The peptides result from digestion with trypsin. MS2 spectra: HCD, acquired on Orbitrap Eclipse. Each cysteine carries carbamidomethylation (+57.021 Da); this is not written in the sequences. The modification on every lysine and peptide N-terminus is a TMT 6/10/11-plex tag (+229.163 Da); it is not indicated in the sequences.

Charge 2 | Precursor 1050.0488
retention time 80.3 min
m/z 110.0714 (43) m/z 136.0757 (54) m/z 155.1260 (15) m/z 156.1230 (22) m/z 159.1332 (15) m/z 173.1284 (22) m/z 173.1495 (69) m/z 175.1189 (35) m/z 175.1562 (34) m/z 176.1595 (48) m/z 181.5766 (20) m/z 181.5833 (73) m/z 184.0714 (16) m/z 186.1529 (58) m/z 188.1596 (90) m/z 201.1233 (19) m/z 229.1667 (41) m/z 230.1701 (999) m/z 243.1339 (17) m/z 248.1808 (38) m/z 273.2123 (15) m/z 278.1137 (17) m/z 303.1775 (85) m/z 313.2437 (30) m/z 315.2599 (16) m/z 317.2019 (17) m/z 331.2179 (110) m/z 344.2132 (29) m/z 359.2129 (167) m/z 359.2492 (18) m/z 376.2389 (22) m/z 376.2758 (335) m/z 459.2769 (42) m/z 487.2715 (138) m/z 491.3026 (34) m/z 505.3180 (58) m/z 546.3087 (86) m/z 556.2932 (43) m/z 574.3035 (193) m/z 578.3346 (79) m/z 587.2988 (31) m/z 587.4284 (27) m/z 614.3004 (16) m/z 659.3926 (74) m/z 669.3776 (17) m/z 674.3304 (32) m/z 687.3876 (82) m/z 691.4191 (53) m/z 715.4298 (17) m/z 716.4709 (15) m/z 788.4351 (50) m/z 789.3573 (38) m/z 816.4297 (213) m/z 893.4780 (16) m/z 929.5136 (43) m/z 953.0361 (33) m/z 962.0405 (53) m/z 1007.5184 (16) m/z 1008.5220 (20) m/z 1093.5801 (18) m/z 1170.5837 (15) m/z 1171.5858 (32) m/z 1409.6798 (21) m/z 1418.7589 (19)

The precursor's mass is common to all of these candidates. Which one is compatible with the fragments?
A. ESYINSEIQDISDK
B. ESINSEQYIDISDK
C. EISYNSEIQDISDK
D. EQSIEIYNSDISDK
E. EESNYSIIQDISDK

Answer D: EQSIEIYNSDISDK. b and y ions with a match: 5 for A, 5 for B, 5 for C, 13 for D and 5 for E.

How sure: 0.99
Identified fragments: 376.28 = y1, 491.30 = y2, 578.33 = y3, 691.42 = y4, 893.48 = y6, 1007.52 = y7, 1170.58 = y8, 359.21 = b1, 487.27 = b2, 574.30 = b3, 687.39 = b4, 816.43 = b5, 929.51 = b6, 359.25 = y1-NH3, 788.44 = y5-H2O, 556.29 = b3-H2O, 669.38 = b4-H2O, 331.22 = a1, 459.28 = a2, 546.31 = a3, 659.39 = a4, 173.13 = int(SI-CO), 201.12 = int(SI), 243.13 = int(IE), 278.11 = int(YN), 136.08 = Imm-Y, 230.17 = tag ion, 1008.52 = y7+i